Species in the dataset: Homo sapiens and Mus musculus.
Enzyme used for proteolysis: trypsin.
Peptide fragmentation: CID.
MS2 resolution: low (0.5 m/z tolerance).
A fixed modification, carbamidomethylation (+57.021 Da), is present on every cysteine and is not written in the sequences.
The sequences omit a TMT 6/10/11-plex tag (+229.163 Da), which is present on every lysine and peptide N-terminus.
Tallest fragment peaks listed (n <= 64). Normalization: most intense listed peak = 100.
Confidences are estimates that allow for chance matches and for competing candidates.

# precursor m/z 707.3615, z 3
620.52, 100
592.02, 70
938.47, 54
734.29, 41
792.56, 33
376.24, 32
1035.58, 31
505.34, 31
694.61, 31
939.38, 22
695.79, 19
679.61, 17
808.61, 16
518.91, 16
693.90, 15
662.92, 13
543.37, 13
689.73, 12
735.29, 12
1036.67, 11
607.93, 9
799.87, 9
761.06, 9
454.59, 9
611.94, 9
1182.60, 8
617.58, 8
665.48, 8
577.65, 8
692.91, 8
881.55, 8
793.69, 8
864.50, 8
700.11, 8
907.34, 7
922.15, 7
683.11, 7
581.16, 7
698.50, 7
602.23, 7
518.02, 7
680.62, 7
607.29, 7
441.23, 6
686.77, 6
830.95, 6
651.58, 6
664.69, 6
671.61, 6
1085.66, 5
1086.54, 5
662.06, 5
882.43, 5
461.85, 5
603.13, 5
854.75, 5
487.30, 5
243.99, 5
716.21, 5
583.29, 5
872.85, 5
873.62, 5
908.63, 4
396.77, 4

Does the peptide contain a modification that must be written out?
The answer is no.

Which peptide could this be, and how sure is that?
{"TSNFIDQFGFNDEK": "very strong"}

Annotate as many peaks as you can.
  376.24 y1
  441.23 y5++
  487.30 y2-H2O
  505.34 y2
  543.37 y7++
  592.02 b8++
  607.29 y8++
  620.52 y3 or b9++
  679.61 b4
  680.62 b4 isotope
  693.90 b10++
  734.29 y4
  735.29 y4 isotope
  792.56 b5
  793.69 b5 isotope
  799.87 b12-H2O++ or b12-NH3++
  808.61 b12++
  881.55 y5
  882.43 y5 isotope
  907.34 b6
  938.47 y6
  939.38 y6 isotope
  1035.58 b7
  1036.67 b7 isotope
  1085.66 y7
  1182.60 b8

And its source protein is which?
Serine/threonine-protein phosphatase 6 regulatory subunit 3 (PPP6R3, Q5H9R7, Homo sapiens), residues 555 to 568; the same sequence is also encoded elsewhere (other genes: 1).

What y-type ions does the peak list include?
y1, y2, y4, y5, y6, y7 and y8.

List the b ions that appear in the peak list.
b4, b5, b6, b7, b8, b10 and b12.